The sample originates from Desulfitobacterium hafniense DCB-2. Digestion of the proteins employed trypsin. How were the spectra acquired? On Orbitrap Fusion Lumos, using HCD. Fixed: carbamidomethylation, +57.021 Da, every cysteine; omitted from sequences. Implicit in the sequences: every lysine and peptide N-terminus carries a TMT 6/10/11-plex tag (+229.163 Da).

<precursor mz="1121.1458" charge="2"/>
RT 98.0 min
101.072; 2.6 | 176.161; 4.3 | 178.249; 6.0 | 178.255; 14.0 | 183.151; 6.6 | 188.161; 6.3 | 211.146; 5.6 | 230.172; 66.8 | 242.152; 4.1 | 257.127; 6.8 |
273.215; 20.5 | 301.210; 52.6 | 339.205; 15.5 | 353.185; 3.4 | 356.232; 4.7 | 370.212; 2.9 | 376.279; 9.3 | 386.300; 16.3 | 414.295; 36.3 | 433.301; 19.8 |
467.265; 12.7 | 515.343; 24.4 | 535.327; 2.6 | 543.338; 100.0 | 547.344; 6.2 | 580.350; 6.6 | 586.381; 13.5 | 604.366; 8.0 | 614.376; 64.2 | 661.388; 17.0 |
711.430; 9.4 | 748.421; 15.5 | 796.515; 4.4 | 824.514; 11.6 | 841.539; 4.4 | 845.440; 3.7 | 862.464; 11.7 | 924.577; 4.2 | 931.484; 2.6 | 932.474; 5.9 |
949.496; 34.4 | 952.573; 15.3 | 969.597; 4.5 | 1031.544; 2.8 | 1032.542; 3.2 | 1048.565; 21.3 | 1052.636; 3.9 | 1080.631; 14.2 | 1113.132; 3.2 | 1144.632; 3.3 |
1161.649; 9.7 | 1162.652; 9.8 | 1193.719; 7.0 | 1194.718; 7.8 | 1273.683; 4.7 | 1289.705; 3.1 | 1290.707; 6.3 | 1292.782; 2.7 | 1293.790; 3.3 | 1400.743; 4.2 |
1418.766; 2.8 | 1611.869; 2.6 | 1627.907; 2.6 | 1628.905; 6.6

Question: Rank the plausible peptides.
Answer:
- ALEAPLQQIVSNSGGNGK: 99%

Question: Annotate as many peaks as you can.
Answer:
imm. Q	101.072
int. PL-CO	183.151
int. PL	211.146
intact tag	230.172
int. LQ	242.152
int. QQ	257.127
a1	273.215
b1	301.210
int. PLQ	339.205
int. LQQ	370.212
y1	376.279
a2	386.300
b2	414.295
y2	433.301
int. PLQQ	467.265
a3	515.343
b3	543.338
y3	547.344
int. PLQQI	580.350
a4	586.381
y4	604.366
b4	614.376
y5	661.388
b5	711.430
y6	748.421
a6	796.515
b6	824.514
y7-NH3	845.440
y7	862.464
a7	924.577
y8-H2O	931.484
y8-NH3	932.474
y8	949.496
b7	952.573
y9-NH3	1031.544
y9-NH3 13C	1032.542
y9	1048.565
a8	1052.636
b8	1080.631
y10-NH3	1144.632
y10	1161.649
y10 13C	1162.652
b9	1193.719
b9 13C	1194.718
y11	1289.705
b10	1292.782
b10 13C	1293.790
y12-NH3	1400.743
y14	1627.907

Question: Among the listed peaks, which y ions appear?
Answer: y1, y2, y3, y4, y5, y6, y7, y8, y9, y10, y11 and y14.

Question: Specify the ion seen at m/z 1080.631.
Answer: The peak at m/z 1080.631 is b8: the first 8 residues (ALEAPLQQ), charge 1+.

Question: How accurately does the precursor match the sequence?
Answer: Calculated m/z: 1121.1338; error: +10.7 ppm.